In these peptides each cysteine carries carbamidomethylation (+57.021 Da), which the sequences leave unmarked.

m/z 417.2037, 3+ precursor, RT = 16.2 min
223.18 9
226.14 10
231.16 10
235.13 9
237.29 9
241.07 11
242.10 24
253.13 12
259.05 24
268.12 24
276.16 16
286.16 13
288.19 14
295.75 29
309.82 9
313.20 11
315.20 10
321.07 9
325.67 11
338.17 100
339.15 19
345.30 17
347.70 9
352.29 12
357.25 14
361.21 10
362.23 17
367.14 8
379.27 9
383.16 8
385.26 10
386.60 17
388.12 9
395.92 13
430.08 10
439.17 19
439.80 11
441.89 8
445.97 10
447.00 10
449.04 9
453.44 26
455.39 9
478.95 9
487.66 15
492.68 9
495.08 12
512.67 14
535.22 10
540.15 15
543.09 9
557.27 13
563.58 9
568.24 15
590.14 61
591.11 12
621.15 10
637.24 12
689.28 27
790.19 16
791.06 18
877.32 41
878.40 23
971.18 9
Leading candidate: FQPSTVHDYR
Match confidence: 0.99
Modified residues: none; Elemental formula: C56H80N16O17; Calculated mass: 1248.5887 Da; Precursor mass error: +0.4 ppm; Share of listed intensity explained: 36%; Bond coverage: 6 of 9; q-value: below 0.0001; From protein: Dystonin (DST, Q03001); Position in protein: 1957-1966; Taxon: Homo sapiens; Observed mass: 1248.589 Da; Residues whose order the peaks leave open: F1-Q2, H7-D8, Y9-R10
Annotated peaks:
223.18 9 none
226.14 10 none
231.16 10 none
235.13 9 none
237.29 9 none
241.07 11 none
242.10 24 none
253.13 12 none
259.05 24 none
268.12 24 none
276.16 16 b2
286.16 13 none
288.19 14 none
295.75 29 none
309.82 9 none
313.20 11 none
315.20 10 none
321.07 9 none
325.67 11 none
338.17 100 y2
339.15 19 none
345.30 17 y5^2
347.70 9 none
352.29 12 none
357.25 14 none
361.21 10 none
362.23 17 none
367.14 8 none
379.27 9 none
383.16 8 none
385.26 10 none
386.60 17 none
388.12 9 none
395.92 13 y6^2
430.08 10 none
439.17 19 y7^2
439.80 11 none
441.89 8 none
445.97 10 none
447.00 10 none
449.04 9 none
453.44 26 none
455.39 9 none
478.95 9 none
487.66 15 y8^2
492.68 9 none
495.08 12 none
512.67 14 none
535.22 10 none
540.15 15 none
543.09 9 none
557.27 13 none
563.58 9 none
568.24 15 none
590.14 61 y4
591.11 12 y4+i
621.15 10 none
637.24 12 none
689.28 27 y5
790.19 16 y6
791.06 18 none
877.32 41 y7
878.40 23 y7+i
971.18 9 none

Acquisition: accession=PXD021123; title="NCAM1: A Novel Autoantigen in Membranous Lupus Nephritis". The sample was sourced from Homo sapiens. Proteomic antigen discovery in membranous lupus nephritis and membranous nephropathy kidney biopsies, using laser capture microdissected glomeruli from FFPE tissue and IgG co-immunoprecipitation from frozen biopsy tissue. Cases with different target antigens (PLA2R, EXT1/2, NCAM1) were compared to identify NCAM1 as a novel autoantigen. Proteins were subjected to digestion with trypsin. The instrument was Orbitrap Fusion Lumos. Low-resolution MS/MS; allow 0.5 m/z on fragment masses.